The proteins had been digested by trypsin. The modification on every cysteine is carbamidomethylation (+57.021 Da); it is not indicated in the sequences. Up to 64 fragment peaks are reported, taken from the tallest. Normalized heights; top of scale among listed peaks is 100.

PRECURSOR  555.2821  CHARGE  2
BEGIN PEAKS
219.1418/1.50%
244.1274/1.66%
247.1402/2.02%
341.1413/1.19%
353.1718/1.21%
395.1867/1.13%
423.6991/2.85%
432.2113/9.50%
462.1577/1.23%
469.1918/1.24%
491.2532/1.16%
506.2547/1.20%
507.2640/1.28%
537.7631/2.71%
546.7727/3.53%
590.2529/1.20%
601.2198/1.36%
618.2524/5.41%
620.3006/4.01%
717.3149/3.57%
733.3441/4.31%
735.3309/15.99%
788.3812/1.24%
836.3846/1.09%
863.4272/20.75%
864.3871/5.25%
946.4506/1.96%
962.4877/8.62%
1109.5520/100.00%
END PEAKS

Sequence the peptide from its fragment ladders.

At charge 2+, a precursor m/z of 555.2821 gives a neutral mass of 1108.550 Da.

y ladder (C-terminus first), start = water + proton (19.018):
y? 506.2547: +487.2369 = a gap (residues unknown)
y? 620.3006: +114.0459 = N
y? 735.3309: +115.0303 = D
y? 863.4272: +128.0963 = K
y? 962.4877: +99.0605 = V
MH+ exceeds the last y ion by 147.07, corresponding to F

b series from the N-terminal end, starting value H+ (1.007):
b2 247.1402: +246.1329 = tentatively F + V, order unknown
b? 733.3441: +486.2039 = a gap (residues unknown)
b? 864.3871: +131.0430 = M
Spacing between the final b ion and MH+ minus water: 227.16 = tentatively K + V, order unknown

Between the cleavages of b 733.3441 and y 506.2547, by the precursor mass: 129.03 = E

Partial sequence: FVKDNEM<gap 227.16>.

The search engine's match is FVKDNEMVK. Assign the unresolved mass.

VK weighs 227.163, for the gap of 227.16.
Whole peptide: calculated 1108.559 Da, measured 1108.550.

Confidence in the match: 0.99
Fragment assignments: 506.2547 y4 | 620.3006 y5 | 735.3309 y6 | 863.4272 y7 | 432.2113 y7++ | 962.4877 y8 | 247.1402 b2 | 733.3441 b6 | 864.3871 b7 | 717.3149 y6-H2O | 423.6991 b7-H2O++ | 946.4506 b8-NH3 | 836.3846 a7 | 546.7727 prec-NH3++ | 1109.5520 prec | 244.1274 int(KD)